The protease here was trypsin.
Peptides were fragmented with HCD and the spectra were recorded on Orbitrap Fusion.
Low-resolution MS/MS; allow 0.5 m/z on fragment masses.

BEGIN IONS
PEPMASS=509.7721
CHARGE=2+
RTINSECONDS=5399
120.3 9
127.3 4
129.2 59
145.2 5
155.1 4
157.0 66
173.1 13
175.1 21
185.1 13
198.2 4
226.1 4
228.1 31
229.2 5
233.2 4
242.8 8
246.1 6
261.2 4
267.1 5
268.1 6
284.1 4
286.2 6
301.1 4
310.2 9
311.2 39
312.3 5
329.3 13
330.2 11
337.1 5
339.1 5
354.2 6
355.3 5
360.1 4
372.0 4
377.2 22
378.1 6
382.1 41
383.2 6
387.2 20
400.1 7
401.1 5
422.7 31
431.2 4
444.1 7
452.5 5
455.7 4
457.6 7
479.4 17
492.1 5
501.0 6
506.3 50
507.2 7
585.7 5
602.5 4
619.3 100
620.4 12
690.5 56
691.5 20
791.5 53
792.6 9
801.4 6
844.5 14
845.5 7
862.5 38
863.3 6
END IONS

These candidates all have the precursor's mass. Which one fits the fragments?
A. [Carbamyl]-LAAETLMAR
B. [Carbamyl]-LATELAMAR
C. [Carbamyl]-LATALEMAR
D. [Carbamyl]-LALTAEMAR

Select C ([Carbamyl]-LATALEMAR). The counts of b and y ions that match are 8 for A, 10 for B, 14 for C and 9 for D.

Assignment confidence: probable, 90%
Peak annotations:
175.1: y1+
246.1: y2+
377.2: y3+
506.3: y4+
619.3: y5+
310.2: y5++
690.5: y6+
791.5: y7+
862.5: y8+
157.0: b1+
228.1: b2+
329.3: b3+
844.5: b8+
360.1: y3-NH3+
311.2: b3-H2O+
129.2: a1+
378.1: y3+ M+1
507.2: y4+ M+1
620.4: y5+ M+1
691.5: y6+ M+1
792.6: y7+ M+1
863.3: y8+ M+1